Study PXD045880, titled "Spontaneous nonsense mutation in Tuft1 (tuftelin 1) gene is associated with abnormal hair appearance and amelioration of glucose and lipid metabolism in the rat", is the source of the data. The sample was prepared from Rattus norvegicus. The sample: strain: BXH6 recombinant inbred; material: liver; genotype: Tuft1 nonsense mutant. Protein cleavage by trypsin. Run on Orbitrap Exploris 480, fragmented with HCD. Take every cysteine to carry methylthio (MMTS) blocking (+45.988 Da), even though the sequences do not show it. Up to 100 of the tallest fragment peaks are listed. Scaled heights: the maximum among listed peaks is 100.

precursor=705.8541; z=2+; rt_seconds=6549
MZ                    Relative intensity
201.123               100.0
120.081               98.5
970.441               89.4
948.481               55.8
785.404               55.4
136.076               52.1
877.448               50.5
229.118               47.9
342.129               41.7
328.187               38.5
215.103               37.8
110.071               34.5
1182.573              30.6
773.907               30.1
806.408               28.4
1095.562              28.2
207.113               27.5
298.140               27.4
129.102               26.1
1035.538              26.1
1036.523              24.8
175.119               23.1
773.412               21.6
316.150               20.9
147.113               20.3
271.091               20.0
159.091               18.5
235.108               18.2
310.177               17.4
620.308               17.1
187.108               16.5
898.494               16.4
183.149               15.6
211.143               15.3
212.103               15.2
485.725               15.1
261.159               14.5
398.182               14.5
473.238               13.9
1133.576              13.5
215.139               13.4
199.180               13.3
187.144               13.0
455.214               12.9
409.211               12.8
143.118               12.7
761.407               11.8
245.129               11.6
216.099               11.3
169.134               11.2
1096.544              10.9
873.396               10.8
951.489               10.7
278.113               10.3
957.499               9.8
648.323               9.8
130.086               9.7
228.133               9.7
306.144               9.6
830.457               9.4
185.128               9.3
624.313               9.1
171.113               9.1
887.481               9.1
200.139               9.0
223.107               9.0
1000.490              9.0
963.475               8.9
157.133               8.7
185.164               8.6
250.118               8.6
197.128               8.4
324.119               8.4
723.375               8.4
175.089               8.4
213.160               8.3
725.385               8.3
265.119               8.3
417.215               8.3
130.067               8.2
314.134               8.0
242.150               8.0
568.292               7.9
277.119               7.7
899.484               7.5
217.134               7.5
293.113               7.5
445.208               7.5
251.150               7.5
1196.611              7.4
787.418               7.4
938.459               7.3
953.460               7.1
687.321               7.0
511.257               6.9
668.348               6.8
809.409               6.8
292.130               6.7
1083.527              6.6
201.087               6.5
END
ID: DLSFAAVSFYYK (prob. 99%)
Theoretical neutral mass: 1409.6867 Da | Mass error: +4.9 ppm | Intensity explained: 38% | Bonds covered: 9 of 11 | From protein: Fatty acid synthase (Fasn, P12785) | Observed mass: 1409.694 Da | Residues whose order the peaks leave open: D1-L2, V7-S8
Peak identities:
ion	m/z
y1	147.113
y2	310.177
y3	473.238
y4	620.308
y6	806.408
y7	877.448
y8	948.481
y9	1095.562
y10	1182.573
b2	229.118
b3	316.150
b9	938.459
y1-H2O	129.102
y1-NH3	130.086
b3-H2O	298.140
b4-H2O	445.208
b10-H2O	1083.527
a2	201.123
AAV internal	242.150
SFA internal	306.144
immonium F	120.081
immonium Y	136.076